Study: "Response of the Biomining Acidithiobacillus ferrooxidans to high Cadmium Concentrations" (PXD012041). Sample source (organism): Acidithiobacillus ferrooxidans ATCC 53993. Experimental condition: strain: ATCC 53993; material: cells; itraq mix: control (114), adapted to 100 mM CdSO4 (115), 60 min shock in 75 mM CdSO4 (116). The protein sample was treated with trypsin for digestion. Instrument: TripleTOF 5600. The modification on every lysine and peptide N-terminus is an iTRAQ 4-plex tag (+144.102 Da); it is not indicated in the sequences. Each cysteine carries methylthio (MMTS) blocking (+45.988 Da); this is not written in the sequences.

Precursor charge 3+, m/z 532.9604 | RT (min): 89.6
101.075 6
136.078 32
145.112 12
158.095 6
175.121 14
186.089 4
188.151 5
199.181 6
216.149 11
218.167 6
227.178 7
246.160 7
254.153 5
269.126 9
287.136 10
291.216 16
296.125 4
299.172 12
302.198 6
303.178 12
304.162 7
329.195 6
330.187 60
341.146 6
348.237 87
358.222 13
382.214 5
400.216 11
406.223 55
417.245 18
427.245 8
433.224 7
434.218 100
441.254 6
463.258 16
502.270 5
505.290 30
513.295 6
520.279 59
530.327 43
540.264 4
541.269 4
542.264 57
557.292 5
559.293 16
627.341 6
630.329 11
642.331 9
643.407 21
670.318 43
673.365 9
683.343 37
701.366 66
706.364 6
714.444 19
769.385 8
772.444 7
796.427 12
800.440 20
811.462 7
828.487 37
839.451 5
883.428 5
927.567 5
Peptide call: ANPDQVNAILLER, probability 0.99
Modifications: only the fixed ones
Calculated monoisotopic mass: 1595.8753 Da
Share of listed intensity explained: 37%
Species: Acidithiobacillus ferrooxidans
Neutral mass: 1595.859 Da
Fragment annotation:
y1: 175.12
y2: 304.16
y3: 417.25
y4: 530.33
y5: 643.41
y6: 714.44
y7: 828.49
y8: 927.57
b1: 216.15
b2: 330.19
b3: 427.25
b4: 542.26
b5: 670.32
b6: 769.39
b7: 883.43
y1-NH3: 158.10
y2-NH3: 287.14
y3-NH3: 400.22
y4-NH3: 513.30
y7-NH3: 811.46
a1: 188.15
a2: 302.20
a5: 642.33
int. PDQ: 341.15
Probable co-eluting peptide: TGMVPAVLYGDGK (3+, m/z 532.62): b2 303.18, y2 348.24, b3 434.22, y3 463.26, y4 520.28, y5 683.34, y6 796.43, b7 800.44